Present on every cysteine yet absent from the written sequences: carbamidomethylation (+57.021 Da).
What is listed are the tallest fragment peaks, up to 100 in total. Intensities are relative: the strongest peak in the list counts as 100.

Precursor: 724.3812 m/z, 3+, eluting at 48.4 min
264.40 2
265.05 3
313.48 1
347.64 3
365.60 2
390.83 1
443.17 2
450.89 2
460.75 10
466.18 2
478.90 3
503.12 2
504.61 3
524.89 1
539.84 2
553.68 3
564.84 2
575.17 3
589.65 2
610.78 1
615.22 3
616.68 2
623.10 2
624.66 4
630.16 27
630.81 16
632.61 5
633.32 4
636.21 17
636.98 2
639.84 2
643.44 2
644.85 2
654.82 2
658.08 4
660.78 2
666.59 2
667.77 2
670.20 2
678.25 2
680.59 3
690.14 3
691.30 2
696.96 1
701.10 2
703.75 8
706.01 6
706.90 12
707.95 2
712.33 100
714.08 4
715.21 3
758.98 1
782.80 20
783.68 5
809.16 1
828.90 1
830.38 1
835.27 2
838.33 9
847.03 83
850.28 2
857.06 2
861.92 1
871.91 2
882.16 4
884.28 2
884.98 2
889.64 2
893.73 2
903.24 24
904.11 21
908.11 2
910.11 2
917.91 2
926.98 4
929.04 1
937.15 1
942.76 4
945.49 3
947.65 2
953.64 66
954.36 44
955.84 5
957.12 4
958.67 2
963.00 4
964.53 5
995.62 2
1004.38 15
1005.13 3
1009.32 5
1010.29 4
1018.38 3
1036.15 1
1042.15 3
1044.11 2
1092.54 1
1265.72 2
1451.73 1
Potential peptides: {"YTTIQNWSANVYNLVTKR": "99%"}
Modified residues: none | Molecular formula: C98H151N27O29 | Error: +2.1 ppm | Bonds covered: 6 of 17 | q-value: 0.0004 | Protein: Iron-regulated ABC transporter membrane component SufB (C8U37_11210, A0A2T5IIW4) | Residues: 257-274 | Protein's organism: Trichococcus patagoniensis | Residues whose order the peaks leave open: N6-V11, Y12-R18
Fragment matches:
| m/z | ion |
|---|---|
| 265.05 | b2 |
| 639.84 | b11²⁺ |
| 712.33 | b12-H2O²⁺ |
| 782.80 | y13²⁺ |
| 838.33 | y14-H2O²⁺ or y14-NH3²⁺ |
| 847.03 | y14²⁺ |
| 903.24 | y15²⁺ |
| 953.64 | y16²⁺ |
| 1004.38 | y17²⁺ |

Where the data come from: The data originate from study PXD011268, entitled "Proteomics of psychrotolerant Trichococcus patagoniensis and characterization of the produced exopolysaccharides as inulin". The sample was sourced from Trichococcus patagoniensis. Cells lysed by French press; 40 µg protein run briefly on SDS gel, Coomassie stained, reduced and carbamidomethylated, cut into 4 slices, in-gel trypsin digestion; nanoLC–LTQ-Orbitrap XL MS/MS. Experimental condition: strain: DSM 18806T; material: cells; treatment: growth at 0 °C; extract: French press lysate, in-gel tryptic digest; fraction: gel slice b. Proteins were digested with trypsin. Fragmentation = CID. Fragment masses are of low resolution, good to about 0.5 m/z.